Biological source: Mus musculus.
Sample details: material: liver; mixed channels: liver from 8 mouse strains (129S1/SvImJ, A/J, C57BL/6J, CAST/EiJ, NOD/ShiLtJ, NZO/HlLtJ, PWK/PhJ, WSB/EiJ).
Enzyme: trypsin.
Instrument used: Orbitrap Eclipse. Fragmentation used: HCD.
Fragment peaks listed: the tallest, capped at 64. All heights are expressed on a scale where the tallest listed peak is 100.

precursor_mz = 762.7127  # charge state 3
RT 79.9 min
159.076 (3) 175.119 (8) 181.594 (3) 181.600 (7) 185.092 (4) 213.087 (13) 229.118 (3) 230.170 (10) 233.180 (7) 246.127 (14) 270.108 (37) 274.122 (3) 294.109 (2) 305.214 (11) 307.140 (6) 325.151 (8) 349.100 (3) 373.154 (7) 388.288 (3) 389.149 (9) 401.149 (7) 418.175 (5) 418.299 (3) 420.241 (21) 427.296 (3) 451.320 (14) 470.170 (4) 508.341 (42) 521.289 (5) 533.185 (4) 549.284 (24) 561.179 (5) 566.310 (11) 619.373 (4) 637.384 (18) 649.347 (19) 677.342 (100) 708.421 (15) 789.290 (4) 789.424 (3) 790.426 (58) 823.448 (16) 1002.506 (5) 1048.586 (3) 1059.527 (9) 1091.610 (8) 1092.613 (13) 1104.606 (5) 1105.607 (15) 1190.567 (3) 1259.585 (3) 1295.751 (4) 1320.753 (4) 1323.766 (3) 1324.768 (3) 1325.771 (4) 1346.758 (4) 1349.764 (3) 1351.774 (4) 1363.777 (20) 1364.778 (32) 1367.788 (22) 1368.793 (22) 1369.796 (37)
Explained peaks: 677.342 (b3) | 790.426 (b4) | 508.341 (y2) | 270.108 (internal PDG) | 549.284 (b2) | 420.241 (b1) | 649.347 (a3) | 637.384 (y3) | 823.448 (y5) | 708.421 (y4) | 451.320 (y1) | 246.127 (internal C(cam)I-CO) | 213.087 (internal PD) | 305.214 (cleaved tag) | 389.149 (internal C(cam)ID) | 1059.527 (b7) | 401.149 (internal PDGM) | 561.179 (internal PDGMC(cam)) | 1002.506 (b6) | 521.289 (a2) | 185.092 (internal PD-CO) | 619.373 (y3-H2O) | 274.122 (internal C(cam)I) | 229.118 (internal ID) | 349.100 (internal GMC(cam)) | 1190.567 (b8)
Best hit: (tmtpro)-DEQIPDGMC(cam)IDAEGK(tmtpro)
Confidence in the match: firm
Mods: a TMTpro tag on the N-terminus, carbamidomethylation on C9 and a TMTpro tag on K15 | Calculated monoisotopic mass: 2285.1165 Da | Backbone bonds with an ion: 12 of 14 | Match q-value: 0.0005 | Source protein: Regucalcin (Rgn, Q64374) | Location: 199-213 | Species: Mus musculus | Order not shown by the fragments: P5-D6, C9-I10